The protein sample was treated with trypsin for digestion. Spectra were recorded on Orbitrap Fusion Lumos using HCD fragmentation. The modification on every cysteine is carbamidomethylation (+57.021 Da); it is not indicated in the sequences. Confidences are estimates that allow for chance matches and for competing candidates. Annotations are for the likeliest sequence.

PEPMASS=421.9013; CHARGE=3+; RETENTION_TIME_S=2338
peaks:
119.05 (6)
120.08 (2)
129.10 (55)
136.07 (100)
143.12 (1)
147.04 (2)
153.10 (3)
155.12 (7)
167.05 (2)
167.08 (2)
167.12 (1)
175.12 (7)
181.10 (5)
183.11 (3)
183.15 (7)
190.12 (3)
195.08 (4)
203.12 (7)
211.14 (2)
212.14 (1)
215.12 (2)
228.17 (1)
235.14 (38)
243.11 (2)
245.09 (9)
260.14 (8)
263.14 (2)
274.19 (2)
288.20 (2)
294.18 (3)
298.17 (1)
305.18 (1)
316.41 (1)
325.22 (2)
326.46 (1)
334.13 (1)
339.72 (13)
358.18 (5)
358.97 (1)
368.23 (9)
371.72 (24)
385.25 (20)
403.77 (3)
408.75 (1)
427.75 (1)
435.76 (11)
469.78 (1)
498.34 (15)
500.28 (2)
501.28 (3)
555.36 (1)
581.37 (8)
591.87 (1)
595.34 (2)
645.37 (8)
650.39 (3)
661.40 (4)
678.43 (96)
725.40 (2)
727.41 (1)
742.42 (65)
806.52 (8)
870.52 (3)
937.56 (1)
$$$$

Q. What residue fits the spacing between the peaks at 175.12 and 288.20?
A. Observed 113.08, residue mass 113.08, matched to leucine or isoleucine (L/I).

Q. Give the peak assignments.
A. y1 = 175.12, y2 = 288.20, y3 = 385.25, y4 = 498.34, y5 = 645.37, y6 = 742.42, y6²⁺ = 371.72, y7 = 870.52, y7²⁺ = 435.76, y8²⁺ = 501.28, b2 = 263.14, y3-NH3 = 368.23, y5-CH4SO = 581.37, y6-CH4SO = 678.43, y6-NH3 = 725.40, y6-CH4SO²⁺ = 339.72, y7-CH4SO = 806.52, y7-CH4SO²⁺ = 403.77, y8-CH4SO = 937.56, a2 = 235.14, internal-LP-CO = 183.15, internal-LP = 211.14, internal-PM[+15.9949] = 245.09, internal-MK = 260.14, internal-PM[+15.9949]L = 358.18, immonium Y = 136.07

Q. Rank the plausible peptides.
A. YVMKPM[+15.9949]LPIR (99%)